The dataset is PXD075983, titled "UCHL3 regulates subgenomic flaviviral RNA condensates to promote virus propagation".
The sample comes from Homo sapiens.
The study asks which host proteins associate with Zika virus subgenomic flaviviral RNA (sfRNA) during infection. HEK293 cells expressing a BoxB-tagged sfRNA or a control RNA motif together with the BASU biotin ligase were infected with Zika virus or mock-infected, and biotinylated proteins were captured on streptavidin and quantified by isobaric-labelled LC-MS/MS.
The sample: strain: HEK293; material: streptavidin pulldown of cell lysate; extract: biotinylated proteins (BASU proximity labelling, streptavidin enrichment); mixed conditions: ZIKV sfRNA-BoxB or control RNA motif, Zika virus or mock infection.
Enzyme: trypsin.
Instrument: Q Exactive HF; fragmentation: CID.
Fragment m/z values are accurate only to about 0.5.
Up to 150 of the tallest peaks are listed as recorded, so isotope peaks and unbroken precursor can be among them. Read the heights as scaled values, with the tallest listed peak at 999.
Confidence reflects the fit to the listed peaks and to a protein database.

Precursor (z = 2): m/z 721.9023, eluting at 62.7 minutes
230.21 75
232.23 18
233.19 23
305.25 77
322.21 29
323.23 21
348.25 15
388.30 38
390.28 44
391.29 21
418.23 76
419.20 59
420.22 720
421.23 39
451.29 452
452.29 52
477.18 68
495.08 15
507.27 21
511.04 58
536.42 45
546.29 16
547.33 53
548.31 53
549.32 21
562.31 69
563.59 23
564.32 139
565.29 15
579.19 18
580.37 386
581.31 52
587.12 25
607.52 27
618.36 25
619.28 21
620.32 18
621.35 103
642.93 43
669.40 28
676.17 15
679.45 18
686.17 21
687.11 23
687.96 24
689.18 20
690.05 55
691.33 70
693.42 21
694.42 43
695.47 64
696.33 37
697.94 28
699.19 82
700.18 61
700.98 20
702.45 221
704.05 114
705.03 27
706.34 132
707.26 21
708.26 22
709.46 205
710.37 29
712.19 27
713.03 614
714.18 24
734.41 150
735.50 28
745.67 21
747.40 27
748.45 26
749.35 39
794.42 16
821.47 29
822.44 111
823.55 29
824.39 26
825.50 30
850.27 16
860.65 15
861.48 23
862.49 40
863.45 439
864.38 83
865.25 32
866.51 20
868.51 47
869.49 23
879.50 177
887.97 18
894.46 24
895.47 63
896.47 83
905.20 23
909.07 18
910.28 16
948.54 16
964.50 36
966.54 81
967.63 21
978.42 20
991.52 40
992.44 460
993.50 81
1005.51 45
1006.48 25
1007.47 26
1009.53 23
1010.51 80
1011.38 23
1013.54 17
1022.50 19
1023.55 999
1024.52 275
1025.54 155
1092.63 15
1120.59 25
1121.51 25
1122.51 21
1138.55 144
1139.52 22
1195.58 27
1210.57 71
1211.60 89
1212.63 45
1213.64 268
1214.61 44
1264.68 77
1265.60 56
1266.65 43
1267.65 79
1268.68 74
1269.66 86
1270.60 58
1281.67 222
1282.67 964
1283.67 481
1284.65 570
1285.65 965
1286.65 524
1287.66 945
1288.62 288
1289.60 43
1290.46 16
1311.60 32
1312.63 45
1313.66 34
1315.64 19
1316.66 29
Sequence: [TMTpro]-DGSGLEEK[TMTpro]
Chance of being right: 0.99
Other candidates: none close
PTMs: a TMTpro tag on the N-terminus and a TMTpro tag on K8
Theoretical neutral mass: 1441.7910 Da
Precursor mass error: -0.6 ppm
Bond coverage: 7 of 7
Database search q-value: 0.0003
Taxon: Homo sapiens
Stretches of unproven order: none
Ions assigned: [(1023.55, "y7"), (420.22, "b1"), (713.03, "precursor-H2O(2+)"), (992.44, "b7"), (451.29, "y1"), (863.45, "b6"), (580.37, "y2"), (1024.52, "y7 isotope"), (709.46, "y3"), (879.50, "y5"), (734.41, "b5"), (564.32, "b3"), (822.44, "y4"), (621.35, "b4"), (864.38, "b6 isotope"), (966.54, "y6"), (993.50, "b7 isotope"), (562.31, "y2-H2O"), (477.18, "b2"), (452.29, "y1 isotope"), (581.31, "y2 isotope"), (1005.51, "y7-H2O"), (862.49, "y5-NH3"), (421.23, "b1 isotope"), (710.37, "y3 isotope"), (823.55, "y4 isotope"), (735.50, "b5 isotope"), (861.48, "y5-H2O"), (967.63, "y6 isotope"), (546.29, "b3-H2O"), (565.29, "b3 isotope")]